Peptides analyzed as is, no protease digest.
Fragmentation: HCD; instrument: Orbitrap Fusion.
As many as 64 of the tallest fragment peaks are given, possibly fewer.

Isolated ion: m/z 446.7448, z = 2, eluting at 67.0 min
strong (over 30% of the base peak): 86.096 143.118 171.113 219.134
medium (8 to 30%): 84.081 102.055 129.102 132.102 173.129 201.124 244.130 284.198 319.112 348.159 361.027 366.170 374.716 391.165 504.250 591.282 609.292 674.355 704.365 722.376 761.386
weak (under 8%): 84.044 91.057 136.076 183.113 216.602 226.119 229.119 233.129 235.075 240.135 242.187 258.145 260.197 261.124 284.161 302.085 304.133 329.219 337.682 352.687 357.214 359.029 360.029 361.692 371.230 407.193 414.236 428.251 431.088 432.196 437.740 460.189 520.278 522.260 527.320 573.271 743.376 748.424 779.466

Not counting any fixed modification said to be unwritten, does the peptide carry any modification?
Yes, this peptide has oxidation on M7.

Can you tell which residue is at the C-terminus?
Leucine or isoleucine, i.e. L/I.

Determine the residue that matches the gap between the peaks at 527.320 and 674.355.
gap=147.035; residue=methionine (M) with oxidation; residue mass=147.035

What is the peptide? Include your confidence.
AVISGVM(+15.99)SL
Chance of being right: 99%

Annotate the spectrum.
132.102 [y1]; 219.134 [y2]; 366.170 [y3]; 522.260 [y5]; 609.292 [y6]; 722.376 [y7]; 171.113 [b2]; 284.198 [b3]; 371.230 [b4]; 428.251 [b5]; 527.320 [b6]; 674.355 [b7]; 761.386 [b8]; 201.124 [y2-H2O]; 348.159 [y3-H2O]; 504.250 [y5-H2O]; 591.282 [y6-H2O]; 704.365 [y7-H2O]; 743.376 [b8-H2O]; 143.118 [a2]; 437.740 [prec-H2O++]; 226.119 [internal SGV-H2O]; 235.075 [internal M(+15.99)S]; 240.135 [internal ISG-H2O]; 244.130 [internal SGV]; 258.145 [internal ISG]; 304.133 [internal GVM(+15.99)]; 357.214 [internal VISG]; 391.165 [internal SGVM(+15.99)]; 86.096 [Imm-L/I]

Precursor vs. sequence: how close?
The calculated m/z equals 446.7441; accordingly, the error equals +1.7 ppm.

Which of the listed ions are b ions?
b2, b3, b4, b5, b6, b7 and b8.

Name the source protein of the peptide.
Apolipoprotein L6 (APOL6, Q9BWW8), residues 85 to 93.

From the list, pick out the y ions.
y1, y2, y3, y5, y6 and y7.